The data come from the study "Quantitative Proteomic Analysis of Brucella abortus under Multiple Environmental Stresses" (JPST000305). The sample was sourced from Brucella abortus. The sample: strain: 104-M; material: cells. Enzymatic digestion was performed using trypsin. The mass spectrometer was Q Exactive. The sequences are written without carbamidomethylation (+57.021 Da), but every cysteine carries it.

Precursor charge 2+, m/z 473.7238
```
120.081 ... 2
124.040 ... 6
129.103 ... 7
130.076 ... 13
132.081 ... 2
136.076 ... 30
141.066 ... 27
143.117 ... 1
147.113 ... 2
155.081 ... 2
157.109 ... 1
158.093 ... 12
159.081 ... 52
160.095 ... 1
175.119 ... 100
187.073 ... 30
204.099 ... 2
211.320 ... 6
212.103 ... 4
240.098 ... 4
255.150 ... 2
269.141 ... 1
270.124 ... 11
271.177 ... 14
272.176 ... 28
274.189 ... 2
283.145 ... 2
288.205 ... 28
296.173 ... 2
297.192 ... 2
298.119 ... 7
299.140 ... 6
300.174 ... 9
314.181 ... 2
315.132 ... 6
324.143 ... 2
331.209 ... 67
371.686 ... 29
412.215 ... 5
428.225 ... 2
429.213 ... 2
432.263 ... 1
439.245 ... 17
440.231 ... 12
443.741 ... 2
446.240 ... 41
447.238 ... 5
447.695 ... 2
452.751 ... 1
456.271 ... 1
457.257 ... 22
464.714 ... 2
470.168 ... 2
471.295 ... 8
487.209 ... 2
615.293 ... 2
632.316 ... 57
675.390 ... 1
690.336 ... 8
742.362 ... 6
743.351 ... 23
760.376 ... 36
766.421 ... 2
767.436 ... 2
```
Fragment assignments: 157.109 y1-H2O; 158.093 y1-NH3; 175.119 y1; 187.073 b2; 274.189 y2; 314.181 y3-NH3; 315.132 b3; 331.209 y3; 371.686 y6-H2O^2; 428.225 y4-H2O; 429.213 y4-NH3; 446.240 y4; 464.714 precursor-H2O^2; 615.293 y5-NH3; 632.316 y5; 742.362 y6-H2O; 743.351 y6-NH3; 760.376 y6
Assignment: GEQWDGVR, near certain, 99%
PTMs: none
Precursor error: +2.7 ppm
Bond coverage: 6 of 7
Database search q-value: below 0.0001
Source protein: EVE domain-containing protein (BruAb1_1868, Q57B04)
Species: Brucella abortus
Precursor neutral mass: 945.433 Da